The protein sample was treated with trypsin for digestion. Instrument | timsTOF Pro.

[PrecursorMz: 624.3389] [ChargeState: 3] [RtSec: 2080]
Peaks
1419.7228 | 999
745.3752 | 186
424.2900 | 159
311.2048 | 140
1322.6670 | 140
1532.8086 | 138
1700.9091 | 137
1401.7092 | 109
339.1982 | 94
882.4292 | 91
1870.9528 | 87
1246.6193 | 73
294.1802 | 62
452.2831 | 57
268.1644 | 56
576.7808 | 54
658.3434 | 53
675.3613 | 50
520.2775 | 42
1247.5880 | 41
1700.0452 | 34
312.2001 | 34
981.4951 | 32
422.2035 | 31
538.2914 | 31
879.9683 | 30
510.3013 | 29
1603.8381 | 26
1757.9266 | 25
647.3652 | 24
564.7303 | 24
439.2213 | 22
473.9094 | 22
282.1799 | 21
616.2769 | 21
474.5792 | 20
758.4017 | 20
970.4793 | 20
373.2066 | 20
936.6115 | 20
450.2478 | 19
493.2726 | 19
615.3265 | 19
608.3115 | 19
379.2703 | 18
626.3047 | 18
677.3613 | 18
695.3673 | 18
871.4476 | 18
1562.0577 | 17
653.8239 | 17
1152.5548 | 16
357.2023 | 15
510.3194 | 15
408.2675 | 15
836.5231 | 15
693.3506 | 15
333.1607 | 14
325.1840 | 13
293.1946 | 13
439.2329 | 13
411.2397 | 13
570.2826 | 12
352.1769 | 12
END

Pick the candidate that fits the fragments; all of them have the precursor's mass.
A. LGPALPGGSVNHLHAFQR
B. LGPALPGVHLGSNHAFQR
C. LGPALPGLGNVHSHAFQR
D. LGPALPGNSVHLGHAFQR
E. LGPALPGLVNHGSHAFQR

Chosen: C (LGPALPGLGNVHSHAFQR). b and y ions matched to peaks: 11 for A, 11 for B, 16 for C, 11 for D and 14 for E.

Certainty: confident
Ion assignments:
450.25,y3+ +FQR
658.34,y5+ +HA
745.38,y6+ +S
882.43,y7+ +H
981.50,y8+ +V
1152.55,y10+ +GN
576.78,y10++
1322.67,y12+ +GL
1419.72,y13+ +P
1532.81,y14+ +L
1603.84,y15+ +A
1700.91,y16+ +P
1757.93,y17+ +G
268.16,b3+ +LGP
339.20,b4+ +A
452.28,b5+ +L
1401.71,y13-H2O+
758.40,y14-NH3++
311.20,a4+
424.29,a5+
282.18,PAL internal
325.18,PGLG internal